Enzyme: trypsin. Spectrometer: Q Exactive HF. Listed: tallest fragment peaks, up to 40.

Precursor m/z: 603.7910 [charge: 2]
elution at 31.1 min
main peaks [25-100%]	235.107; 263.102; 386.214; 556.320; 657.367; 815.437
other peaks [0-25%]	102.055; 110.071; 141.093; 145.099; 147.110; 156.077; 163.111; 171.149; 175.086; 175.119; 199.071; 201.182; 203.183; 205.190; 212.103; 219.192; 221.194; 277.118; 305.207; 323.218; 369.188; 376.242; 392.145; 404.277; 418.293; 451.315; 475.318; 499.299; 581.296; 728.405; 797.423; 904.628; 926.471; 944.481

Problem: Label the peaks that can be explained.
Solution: 175.12 y1+ +R, 386.21 y3+ +PN, 499.30 y4+ +I, 556.32 y5+ +G, 657.37 y6+ +T, 728.41 y7+ +A, 815.44 y8+ +S, 944.48 y9+ +E, 263.10 b2+ +DF, 392.15 b3+ +E, 369.19 y3-NH3+, 797.42 y8-H2O+, 926.47 y9-H2O+, 235.11 a2+, 212.10 int(PN), 277.12 int(FE), 102.06 immonium E

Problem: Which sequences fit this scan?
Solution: DFESATGIPNR (confident, 99%)

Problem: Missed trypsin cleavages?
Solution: No site was missed.

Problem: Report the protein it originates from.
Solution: Hemocyanin subunit L1 (A0A059TGC6), residues 579 to 589; it is shared, with other genes numbering 6.